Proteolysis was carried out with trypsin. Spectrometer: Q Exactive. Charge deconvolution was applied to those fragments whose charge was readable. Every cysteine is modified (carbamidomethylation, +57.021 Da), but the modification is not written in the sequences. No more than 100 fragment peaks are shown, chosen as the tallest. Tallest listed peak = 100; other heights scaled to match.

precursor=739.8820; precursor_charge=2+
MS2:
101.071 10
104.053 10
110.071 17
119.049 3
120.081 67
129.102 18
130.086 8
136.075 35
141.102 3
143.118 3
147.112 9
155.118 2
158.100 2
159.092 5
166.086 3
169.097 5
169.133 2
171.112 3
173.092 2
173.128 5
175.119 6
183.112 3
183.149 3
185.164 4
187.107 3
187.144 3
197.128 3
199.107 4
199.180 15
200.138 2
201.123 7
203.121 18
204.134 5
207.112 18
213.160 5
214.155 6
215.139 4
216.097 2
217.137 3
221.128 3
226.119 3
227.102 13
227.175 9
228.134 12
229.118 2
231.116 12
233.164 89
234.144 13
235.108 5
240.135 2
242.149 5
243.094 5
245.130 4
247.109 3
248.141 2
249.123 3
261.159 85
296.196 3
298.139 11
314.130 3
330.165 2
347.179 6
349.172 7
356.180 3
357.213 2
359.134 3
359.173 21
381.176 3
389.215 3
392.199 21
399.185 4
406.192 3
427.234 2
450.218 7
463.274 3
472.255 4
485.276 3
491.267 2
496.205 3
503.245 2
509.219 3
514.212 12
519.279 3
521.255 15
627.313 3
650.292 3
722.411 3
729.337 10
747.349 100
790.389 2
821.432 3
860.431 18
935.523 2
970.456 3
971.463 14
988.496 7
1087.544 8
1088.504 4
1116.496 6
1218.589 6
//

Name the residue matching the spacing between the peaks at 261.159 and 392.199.
Peak-to-peak difference 131.040; matches methionine (M), residue mass 131.040.

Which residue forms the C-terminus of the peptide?
Lysine, i.e. K.

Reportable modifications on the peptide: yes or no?
None.

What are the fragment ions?
imm. Q (101.071), imm. M (104.053), imm. F (120.081), y1-H2O+ (129.102), y1-NH3+ (130.086), y1+ (147.112), internal-AT (173.092), internal-PE-CO (199.107), internal-VQ-CO (200.138), internal-MV-CO (203.121), internal-QI-CO (214.155), internal-IM-CO (217.137), internal-PE (227.102), internal-VQ (228.134), internal-MV (231.116), a2+ (233.164), y2+ (234.144), internal-QI (242.149), internal-IM (245.130), b2+ (261.159), internal-PEA (298.139), y3+ (349.172), internal-MVQ (359.173), b3+ (392.199), internal-PEAT (399.185), y4+ (450.218), a4+ (463.274), internal-IMVQ (472.255), b4+ (491.267), y5-H2O+ (503.245), internal-PEATD (514.212), y5+ (521.255), y6+ (650.292), y7-H2O+ (729.337), y7+ (747.349), y8+ (860.431), y9-NH3+ (971.463), y9+ (988.496), y11+ (1218.589)

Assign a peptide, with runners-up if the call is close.
FIMVQIPEATDSK, 99%

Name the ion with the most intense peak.
Ion: y7+. m/z: 747.349. Corresponds to the last 7 residues (PEATDSK), charge 1+.

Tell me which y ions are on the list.
y1, y2, y3, y4, y5, y6, y7, y8, y9 and y11.